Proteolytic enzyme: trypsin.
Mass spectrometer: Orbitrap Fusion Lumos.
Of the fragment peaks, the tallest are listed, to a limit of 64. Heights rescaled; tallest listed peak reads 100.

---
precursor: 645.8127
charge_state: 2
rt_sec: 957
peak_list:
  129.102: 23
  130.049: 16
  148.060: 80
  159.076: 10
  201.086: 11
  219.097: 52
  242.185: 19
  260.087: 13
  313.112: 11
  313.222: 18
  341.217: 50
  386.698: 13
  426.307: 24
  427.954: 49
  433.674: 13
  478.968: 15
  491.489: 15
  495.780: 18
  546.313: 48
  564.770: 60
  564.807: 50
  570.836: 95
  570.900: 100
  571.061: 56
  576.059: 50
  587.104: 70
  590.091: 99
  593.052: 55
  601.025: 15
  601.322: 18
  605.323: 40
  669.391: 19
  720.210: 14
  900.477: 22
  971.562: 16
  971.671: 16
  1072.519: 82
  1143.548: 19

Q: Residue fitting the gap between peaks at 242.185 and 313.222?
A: The gap comes to 71.037. The residue that fits is alanine (A), residue mass 71.037.

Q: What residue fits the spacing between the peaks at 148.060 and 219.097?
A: A difference of 71.037 is observed; it matches alanine (A), residue mass 71.037.

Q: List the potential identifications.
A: LKAIQDSGSGDAE
Estimated confidence: very high, 99%
Alternative assignments: none

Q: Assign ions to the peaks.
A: y1-H2O+ = 130.049, y1+ = 148.060, y2-H2O+ = 201.086, y2+ = 219.097, b2+ = 242.185, internal-DSG = 260.087, b3+ = 313.222, b4+ = 426.307, b6+ = 669.391, b9+ = 900.477, b11+ = 1072.519

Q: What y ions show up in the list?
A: y1 and y2.